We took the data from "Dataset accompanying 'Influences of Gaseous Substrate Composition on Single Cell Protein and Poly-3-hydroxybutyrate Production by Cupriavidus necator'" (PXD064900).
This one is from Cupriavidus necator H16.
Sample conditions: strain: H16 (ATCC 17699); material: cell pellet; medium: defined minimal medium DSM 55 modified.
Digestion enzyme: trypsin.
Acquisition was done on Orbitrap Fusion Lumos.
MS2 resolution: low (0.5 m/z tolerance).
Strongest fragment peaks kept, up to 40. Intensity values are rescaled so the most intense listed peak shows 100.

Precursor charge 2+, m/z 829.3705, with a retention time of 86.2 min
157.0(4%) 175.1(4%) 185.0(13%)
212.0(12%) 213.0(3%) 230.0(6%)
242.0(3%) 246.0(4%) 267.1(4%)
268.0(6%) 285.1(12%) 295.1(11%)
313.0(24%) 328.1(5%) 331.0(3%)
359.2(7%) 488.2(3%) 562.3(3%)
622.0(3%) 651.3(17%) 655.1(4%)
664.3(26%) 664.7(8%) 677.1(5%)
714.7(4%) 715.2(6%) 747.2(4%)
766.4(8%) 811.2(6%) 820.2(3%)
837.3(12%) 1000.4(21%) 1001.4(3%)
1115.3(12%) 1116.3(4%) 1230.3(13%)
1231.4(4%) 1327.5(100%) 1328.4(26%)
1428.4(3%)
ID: AGTTPDDYADYELAR (99%)
Molecular formula: C71H104N18O28
Precursor mass error: -0.2 ppm
Explained intensity: 77%
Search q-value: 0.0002
Measured neutral mass: 1656.726 Da
Order taken from the database: A1-T3
Peak annotations: 157.0: y1-H2O; 175.1: y1; 212.0: b3-H2O; 230.0: b3; 246.0: y2; 313.0: b4-H2O; 331.0: b4; 359.2: y3; 488.2: y4; 651.3: y5; 664.3: y11^2+; 715.2: y12^2+; 766.4: y6; 837.3: y7; 1000.4: y8; 1001.4: y8 M+1; 1115.3: y9; 1116.3: y9 M+1; 1230.3: y10; 1231.4: y10 M+1; 1327.5: y11; 1328.4: y11 M+1